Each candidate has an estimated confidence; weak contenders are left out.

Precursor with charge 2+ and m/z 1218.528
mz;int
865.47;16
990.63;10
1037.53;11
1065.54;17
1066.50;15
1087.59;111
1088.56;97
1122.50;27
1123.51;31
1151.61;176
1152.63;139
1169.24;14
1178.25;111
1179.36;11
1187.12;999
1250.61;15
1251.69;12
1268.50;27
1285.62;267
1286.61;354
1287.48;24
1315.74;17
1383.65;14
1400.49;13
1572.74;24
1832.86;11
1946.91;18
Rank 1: (tmt)-NM(ox)GGPYGGGN(deam)YGPGGSGGSGGYGGR
How sure: 0.60
Other contenders: another sequence or form, probability 0.40
Measured neutral mass: 2435.041 Da
Fragment ions:
865.47 → b6
1122.50 → y14
1123.51 → a10
1151.61 → b10
1152.63 → b10 iso1
1268.50 → y15-17
1285.62 → y15
1286.61 → a11

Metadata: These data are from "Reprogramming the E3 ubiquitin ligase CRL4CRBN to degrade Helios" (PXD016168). Species sampled: Homo sapiens. The sample: run type: fraction series; strain: Jurkat; material: cells; health: T-cell acute lymphoblastic leukemia cell line; time: 4 hours; tmt channels: vehicle (DMSO) x3, ALV1 1 µM, ALV2 1 µM; fraction: 14. Proteins were cut into peptides with trypsin. The instrument in this experiment was Orbitrap Fusion Lumos; ions were fragmented by CID. Fragment m/z values are accurate only to about 0.5.